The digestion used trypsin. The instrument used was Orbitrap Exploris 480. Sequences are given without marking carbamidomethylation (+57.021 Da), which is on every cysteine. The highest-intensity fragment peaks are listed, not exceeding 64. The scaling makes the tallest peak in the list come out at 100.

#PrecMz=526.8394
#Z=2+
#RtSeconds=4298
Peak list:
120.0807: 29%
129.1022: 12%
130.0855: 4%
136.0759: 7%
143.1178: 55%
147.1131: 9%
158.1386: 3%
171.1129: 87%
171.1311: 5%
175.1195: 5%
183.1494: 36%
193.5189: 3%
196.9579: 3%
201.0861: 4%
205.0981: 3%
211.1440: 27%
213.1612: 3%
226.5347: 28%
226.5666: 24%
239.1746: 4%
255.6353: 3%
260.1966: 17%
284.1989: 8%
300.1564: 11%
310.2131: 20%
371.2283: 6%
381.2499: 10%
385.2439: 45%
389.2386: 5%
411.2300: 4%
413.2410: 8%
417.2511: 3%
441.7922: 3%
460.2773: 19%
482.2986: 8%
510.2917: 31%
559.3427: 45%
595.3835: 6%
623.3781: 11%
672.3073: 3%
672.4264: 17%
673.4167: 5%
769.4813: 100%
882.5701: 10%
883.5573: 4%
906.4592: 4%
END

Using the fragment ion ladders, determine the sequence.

Precursor at m/z 526.8394 and 2+, hence neutral mass 1051.664 Da.

y series (read from the C-terminus; start 19.018, water plus a proton):
y1 147.1131: +128.0953 = K
y2 260.1966: +113.0835 = L/I
y3 389.2386: +129.0420 = E
y4 460.2773: +71.0387 = A
y5 559.3427: +99.0654 = V
y6 672.4264: +113.0837 = L/I
y7 769.4813: +97.0549 = P
y8 882.5701: +113.0888 = L/I
Interval from the last y ion to the full peptide (MH+): 170.10 = tentatively A + V, or G + L/I, order unknown

b ladder as read from the N-terminus, with a proton (1.007) as the base:
b2 171.1129: +170.1056 = tentatively A + V, or G + L/I, order unknown
b3 284.1989: +113.0860 = L/I
b4 381.2499: +97.0510 = P

Together the steps give [170.1056]LPLVAELK, with each open stretch written as its mass. Each L may be isoleucine.

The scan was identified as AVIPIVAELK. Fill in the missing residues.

170.1056 Da is AV, whose residues add up to 170.106.
Calculated mass 1051.664 Da; observed 1051.664 Da.

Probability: 99%
Matched peaks:
y1 +K	147.1131
y2 +L	260.1966
y3 +E	389.2386
y4 +A	460.2773
y5 +V	559.3427
y6 +I	672.4264
y7 +P	769.4813
y7^2+	385.2439
y8 +I	882.5701
y8^2+	441.7922
b2 +AV	171.1129
b3 +I	284.1989
b4 +P	381.2499
y1-18	129.1022
y1-17	130.0855
y3-18	371.2283
a2	143.1178
int. IP-28	183.1494
int. AE	201.0861
int. IP	211.1440
int. VI	213.1612
int. VAE	300.1564
int. VIP	310.2131
int. IVAE	413.2410
int. PIVAE	510.2917
int. PIVAEL	623.3781